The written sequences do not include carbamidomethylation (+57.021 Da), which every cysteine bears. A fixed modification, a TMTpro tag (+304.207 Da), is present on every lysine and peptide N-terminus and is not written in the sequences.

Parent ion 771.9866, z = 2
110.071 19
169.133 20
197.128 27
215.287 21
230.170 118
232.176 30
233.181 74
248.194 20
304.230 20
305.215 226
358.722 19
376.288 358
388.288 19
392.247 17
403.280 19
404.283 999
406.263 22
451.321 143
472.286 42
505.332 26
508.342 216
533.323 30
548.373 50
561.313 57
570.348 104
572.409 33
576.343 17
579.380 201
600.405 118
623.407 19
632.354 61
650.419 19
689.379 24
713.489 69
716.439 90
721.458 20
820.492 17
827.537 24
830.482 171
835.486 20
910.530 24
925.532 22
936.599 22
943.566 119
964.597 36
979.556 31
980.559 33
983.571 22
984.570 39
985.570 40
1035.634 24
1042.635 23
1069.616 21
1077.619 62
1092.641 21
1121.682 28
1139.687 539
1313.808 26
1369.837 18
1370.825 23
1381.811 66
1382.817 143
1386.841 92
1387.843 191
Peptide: VPVIGGHAGK (confidence 99%)
Modifications: only the fixed ones; Elemental formula: C58[13C]14H121N15[15N]4O17; Precursor error: +3.1 ppm; Intensity explained: 70%; Backbone bonds with an ion: 8 of 9; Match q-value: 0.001; Observed mass: 1541.959 Da; Order not fixed by the main ion series: none
Fragment assignments:
imm. H: 110.071
internal PV-CO: 169.133
internal PV: 197.128
whole tag: 305.215
a1: 376.288
b1: 404.283
y1: 451.321
y7++: 472.286
y2: 508.342
internal PVIGGH: 561.313
y9++: 570.348
a3: 572.409
y3: 579.380
b3: 600.405
b4: 713.489
y4: 716.439
b6: 827.537
y6: 830.482
a7: 936.599
y7: 943.566
b7: 964.597
b8: 1035.634
y8: 1042.635
b9: 1092.641
y9: 1139.687

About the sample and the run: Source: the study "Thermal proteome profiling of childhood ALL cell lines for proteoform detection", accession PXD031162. Origin (species): Homo sapiens. Thermal proteome profiling of 20 childhood B cell precursor acute lymphoblastic leukemia cell lines was used to detect functional proteoform groups from peptide melting curves and to link proteoform thermal stability to drug sensitivity. Each TMTpro 16-plex set combines eight heating temperatures (41–63 °C) of two cell lines and was deeply fractionated by HiRIEF before LC-MS/MS. The sample: material: cells; health: childhood B cell precursor acute lymphoblastic leukemia; extract: soluble protein after heat treatment; fraction: 57. Protease for the digest: trypsin. MS/MS on Q Exactive HF, fragmentation by HCD.